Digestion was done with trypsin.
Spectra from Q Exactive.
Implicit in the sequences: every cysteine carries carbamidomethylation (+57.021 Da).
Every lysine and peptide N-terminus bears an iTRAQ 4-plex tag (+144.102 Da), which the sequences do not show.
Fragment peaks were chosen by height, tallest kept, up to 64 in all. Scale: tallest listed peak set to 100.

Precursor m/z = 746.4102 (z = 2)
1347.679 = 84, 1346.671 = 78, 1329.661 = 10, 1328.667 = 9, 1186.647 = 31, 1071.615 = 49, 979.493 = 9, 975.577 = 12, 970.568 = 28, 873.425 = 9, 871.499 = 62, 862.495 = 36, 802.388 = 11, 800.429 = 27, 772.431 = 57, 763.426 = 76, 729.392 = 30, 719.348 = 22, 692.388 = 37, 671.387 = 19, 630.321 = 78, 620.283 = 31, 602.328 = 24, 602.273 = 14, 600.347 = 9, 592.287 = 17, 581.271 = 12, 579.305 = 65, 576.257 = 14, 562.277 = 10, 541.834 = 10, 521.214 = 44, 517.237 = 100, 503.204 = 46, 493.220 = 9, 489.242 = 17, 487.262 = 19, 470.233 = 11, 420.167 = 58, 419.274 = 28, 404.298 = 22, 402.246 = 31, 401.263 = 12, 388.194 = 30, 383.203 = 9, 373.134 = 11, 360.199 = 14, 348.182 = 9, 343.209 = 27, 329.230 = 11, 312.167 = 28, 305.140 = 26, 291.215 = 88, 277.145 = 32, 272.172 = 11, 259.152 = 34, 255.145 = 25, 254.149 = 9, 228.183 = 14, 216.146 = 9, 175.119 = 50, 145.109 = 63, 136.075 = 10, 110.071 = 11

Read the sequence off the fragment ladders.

The neutral mass is 1490.806 Da for the 2+ precursor at m/z 746.4102.

y series from the C-terminal end, starting value H2O + H+ (19.018):
y1 291.215: +272.197 = K(+144.10)
y2 419.274: +128.059 = Q
y3 579.305: +160.031 = C(+57.02)
y4 692.388: +113.083 = L/I
y5 763.426: +71.038 = A
y6 862.495: +99.069 = V
y7 975.577: +113.082 = L/I
Delta mass, final y ion to intact peptide (MH+): 516.24 = a gap of unknown composition

From a start of one proton (1.007), the b ions read from the N-terminal end:
b1 259.152: +258.145 = N with the terminal +144.10
b2 388.194: +129.042 = E
b3 517.237: +129.043 = E
b4 630.321: +113.084 = L/I
b5 729.392: +99.071 = V
b6 800.429: +71.037 = A

Spectrum assigned to NEELVALCQK (calc. 1490.801 Da). The steps do not tell L from I, so the letters chosen there are not shown by the ladders.

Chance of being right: 0.99
Interpreted peaks: 517.24 b3 | 291.22 y1 | 630.32 b4 | 763.43 y5 | 579.31 y3 | 145.11 cleaved tag | 772.43 a6 | 692.39 y4 | 862.50 y6 | 259.15 b1 | 402.25 y2-NH3 | 729.39 b5 | 388.19 b2 | 419.27 y2 | 800.43 b6 | 602.33 a4 | 489.24 a3 | 360.20 a2 | 975.58 y7 | 401.26 y2-H2O | 562.28 y3-NH3